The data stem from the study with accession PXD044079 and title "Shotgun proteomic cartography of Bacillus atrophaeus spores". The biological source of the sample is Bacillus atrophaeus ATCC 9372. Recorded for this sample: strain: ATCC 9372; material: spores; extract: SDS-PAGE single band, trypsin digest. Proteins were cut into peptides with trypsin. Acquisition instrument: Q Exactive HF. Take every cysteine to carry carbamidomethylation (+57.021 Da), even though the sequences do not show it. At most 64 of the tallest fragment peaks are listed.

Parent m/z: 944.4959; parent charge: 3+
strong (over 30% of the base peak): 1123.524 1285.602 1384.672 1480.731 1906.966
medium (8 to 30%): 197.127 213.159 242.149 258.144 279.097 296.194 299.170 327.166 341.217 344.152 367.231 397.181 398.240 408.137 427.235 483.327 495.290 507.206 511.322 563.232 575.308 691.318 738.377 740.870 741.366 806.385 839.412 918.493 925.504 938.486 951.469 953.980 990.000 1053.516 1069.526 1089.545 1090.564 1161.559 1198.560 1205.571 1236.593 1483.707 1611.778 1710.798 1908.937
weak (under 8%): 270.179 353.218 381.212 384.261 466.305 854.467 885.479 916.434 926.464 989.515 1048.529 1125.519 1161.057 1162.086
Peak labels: 563.232 [y5]; 691.318 [y6]; 951.469 [y8]; 1123.524 [y10]; 1236.593 [y11]; 1480.731 [y13]; 740.870 [y13 2+]; 1611.778 [y14]; 806.385 [y14 2+]; 1906.966 [y17]; 953.980 [y17 2+]; 989.515 [y18 2+]; 1053.516 [y20 2+]; 1161.057 [y23 2+]; 213.159 [b2]; 341.217 [b3]; 398.240 [b4]; 511.322 [b5]; 854.467 [b10]; 925.504 [b11]; 258.144 [y2-H2O]; 381.212 [b4-NH3]; 483.327 [a5]; 938.486 [p-H2O 3+]; 197.127 [PV internal]; 242.149 [LQ internal]; 296.194 [PVV internal]; 299.170 [LQG internal]; 367.231 [APVV internal]; 427.235 [PVVM internal]; 741.366 [y13 2+ M+1]; 1161.559 [y23 2+ M+1]
Top candidate: VLQGIGSAGAAPVVMPFIGDLFKGDDEK (very high, 99%)
PTMs: none
Molecular formula: C128H203N31O39S
Calculated mass: 2830.4575 Da
Share of listed intensity explained: 58%
Bond coverage: 14 of 27
Residues the ladder does not order: V1-L2, G6-A8, G9-A10, P12-V14, P16-F17, G19-D20, L21-F22, G24-K28